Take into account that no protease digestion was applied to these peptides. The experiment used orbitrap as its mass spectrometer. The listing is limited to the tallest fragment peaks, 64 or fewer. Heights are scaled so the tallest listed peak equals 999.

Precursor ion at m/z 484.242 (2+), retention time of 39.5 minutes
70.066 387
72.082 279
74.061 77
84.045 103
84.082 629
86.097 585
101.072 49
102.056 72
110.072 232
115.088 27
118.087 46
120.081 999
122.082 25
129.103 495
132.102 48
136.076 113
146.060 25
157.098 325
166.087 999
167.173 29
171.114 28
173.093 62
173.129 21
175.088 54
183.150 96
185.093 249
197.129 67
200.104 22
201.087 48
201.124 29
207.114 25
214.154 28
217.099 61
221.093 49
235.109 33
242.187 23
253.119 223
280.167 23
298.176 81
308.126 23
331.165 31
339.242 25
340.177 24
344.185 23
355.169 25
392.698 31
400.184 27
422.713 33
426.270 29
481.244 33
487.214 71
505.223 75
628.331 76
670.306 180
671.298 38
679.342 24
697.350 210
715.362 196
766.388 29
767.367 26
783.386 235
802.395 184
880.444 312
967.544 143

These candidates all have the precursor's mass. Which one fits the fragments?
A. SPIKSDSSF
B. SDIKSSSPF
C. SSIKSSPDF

A, which is SPIKSDSSF.

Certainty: 99%
Ion assignments: 166.087 = y1; 253.119 = y2; 670.306 = y6; 783.386 = y7; 880.444 = y8; 185.093 = b2; 298.176 = b3; 426.270 = b4; 628.331 = b6; 715.362 = b7; 802.395 = b8; 235.109 = y2-H2O; 280.167 = b3-H2O; 697.350 = b7-H2O; 392.698 = b8-H2O++; 157.098 = a2; 242.187 = internal IK; 331.165 = internal KSD; 339.242 = internal PIK; 70.066 = imm(P); 84.082 = imm(K-NH3); 86.097 = imm(L/I); 120.081 = imm(F)